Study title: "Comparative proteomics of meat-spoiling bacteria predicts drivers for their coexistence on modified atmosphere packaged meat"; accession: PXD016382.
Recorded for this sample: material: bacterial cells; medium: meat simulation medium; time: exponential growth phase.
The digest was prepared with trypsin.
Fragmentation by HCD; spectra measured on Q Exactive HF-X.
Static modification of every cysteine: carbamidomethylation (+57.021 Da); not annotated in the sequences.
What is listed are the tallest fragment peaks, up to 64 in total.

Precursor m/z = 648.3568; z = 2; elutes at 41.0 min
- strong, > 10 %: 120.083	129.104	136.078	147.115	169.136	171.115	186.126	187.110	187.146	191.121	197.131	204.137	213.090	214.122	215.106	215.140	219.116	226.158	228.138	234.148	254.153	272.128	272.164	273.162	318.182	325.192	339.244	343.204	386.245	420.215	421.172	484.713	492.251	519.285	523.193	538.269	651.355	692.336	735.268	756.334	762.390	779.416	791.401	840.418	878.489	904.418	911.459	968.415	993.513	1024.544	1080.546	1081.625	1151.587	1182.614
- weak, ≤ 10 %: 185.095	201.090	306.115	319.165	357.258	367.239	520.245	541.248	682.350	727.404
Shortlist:
  IGTIAGTYVTDGK: firm
Error: +17.1 ppm
Matched intensity: 35%
Backbone bonds with an ion: 11 of 12
Neutral mass: 1294.699 Da
Order taken from the database: G6-T7
Peak assignments: 129.104: y1-H2O; 136.078: imm. Y; 147.115: y1; 171.115: b2; 186.126: y2-H2O; 187.110: y2-NH3; 204.137: y2; 254.153: b3-H2O; 272.164: b3; 319.165: y3; 343.204: GTIA internal; 367.239: b4-H2O; 420.215: y4; 519.285: y5; 682.350: y6; 840.418: y8; 911.459: y9; 1024.544: y10; 1182.614: y12